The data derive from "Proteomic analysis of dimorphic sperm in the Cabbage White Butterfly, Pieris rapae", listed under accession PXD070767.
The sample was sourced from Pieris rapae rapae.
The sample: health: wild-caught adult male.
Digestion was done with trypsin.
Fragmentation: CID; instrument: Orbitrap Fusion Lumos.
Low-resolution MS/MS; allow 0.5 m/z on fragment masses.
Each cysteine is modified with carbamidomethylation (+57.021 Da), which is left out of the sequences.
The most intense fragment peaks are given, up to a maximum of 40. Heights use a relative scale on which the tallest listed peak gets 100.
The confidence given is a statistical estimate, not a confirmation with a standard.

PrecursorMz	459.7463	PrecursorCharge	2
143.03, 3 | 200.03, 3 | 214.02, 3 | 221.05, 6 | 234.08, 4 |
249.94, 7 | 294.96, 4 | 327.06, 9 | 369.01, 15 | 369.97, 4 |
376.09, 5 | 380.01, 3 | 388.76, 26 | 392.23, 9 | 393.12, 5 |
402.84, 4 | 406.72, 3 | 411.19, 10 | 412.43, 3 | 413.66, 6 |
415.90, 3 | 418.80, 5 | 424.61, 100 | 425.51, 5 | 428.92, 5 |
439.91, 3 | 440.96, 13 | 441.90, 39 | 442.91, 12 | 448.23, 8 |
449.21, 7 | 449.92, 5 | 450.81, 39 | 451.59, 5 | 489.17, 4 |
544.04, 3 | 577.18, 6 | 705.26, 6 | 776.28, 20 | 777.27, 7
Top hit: AAAQETLSK
Est. probability: 98%
PTMs: none; Molecular formula: C38H67N11O15; Precursor error: -4.1 ppm; Matched intensity: 52%; Bond coverage: 6 of 8
Peaks accounted for:
ion	m/z
b2	143.03
b3	214.02
y2	234.08
y7^2	388.76
y8^2	424.61
y4	448.23
prec-18^2	450.81
y5	577.18
y6	705.26
y7	776.28
y7+i	777.27